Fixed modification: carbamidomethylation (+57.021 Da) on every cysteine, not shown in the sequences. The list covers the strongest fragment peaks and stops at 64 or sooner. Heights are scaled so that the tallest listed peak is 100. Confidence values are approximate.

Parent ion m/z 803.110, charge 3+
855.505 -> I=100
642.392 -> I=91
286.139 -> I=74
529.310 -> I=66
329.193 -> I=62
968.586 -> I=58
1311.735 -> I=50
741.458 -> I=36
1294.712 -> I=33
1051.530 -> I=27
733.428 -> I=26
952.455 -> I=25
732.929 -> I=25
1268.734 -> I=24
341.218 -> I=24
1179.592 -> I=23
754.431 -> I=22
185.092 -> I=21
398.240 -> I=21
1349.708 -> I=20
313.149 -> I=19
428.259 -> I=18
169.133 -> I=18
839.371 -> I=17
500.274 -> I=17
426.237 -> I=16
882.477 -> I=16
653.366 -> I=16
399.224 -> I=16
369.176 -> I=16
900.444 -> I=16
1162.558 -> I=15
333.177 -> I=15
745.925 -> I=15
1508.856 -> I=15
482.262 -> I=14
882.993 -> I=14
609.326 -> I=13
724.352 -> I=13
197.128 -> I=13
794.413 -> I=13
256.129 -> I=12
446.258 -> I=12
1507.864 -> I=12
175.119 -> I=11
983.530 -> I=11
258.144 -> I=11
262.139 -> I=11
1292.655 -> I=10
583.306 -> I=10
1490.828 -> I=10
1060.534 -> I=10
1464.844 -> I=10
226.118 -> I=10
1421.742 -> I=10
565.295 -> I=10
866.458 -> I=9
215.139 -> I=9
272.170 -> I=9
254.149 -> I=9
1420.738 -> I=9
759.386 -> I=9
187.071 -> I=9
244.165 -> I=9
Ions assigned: y1+ = 175.119 | y2+ = 272.170 | y3+ = 329.193 | y4+ = 428.259 | y5+ = 529.310 | y6+ = 642.392 | y7+ = 741.458 | y8+ = 855.505 | y9+ = 968.586 | y12+ = 1311.735 | y14+ = 1507.864 | y14++ = 754.431 | b2+ = 187.071 | b3+ = 286.139 | b4+ = 399.224 | b5+ = 500.274 | b10+ = 900.444 | y12-NH3+ = 1294.712 | y14-NH3+ = 1490.828 | y14-NH3++ = 745.925 | b5-H2O+ = 482.262 | b6-H2O+ = 583.306 | a3+ = 258.144 | int PV-CO = 169.133 | int PV = 197.128 | int LT = 215.139 | int PVG = 254.149 | int PVGD = 369.176 | y14+ iso1 = 1508.856
Proposed peptides:
#1 ADVLTTGAGNPVGDK[+43.0058]LNVITVGPR 90%
PTMs: carbamylation on K15; Theoretical neutral mass: 2406.2867 Da; Protein match: Catalase (CAT, P04040); Protein positions: 24-47; Organism: Homo sapiens; Observed mass: 2406.308 Da

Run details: Taxonomy: Homo sapiens. The sample: strain: LoVo. enzyme=trypsin. How were the ions fragmented? By HCD.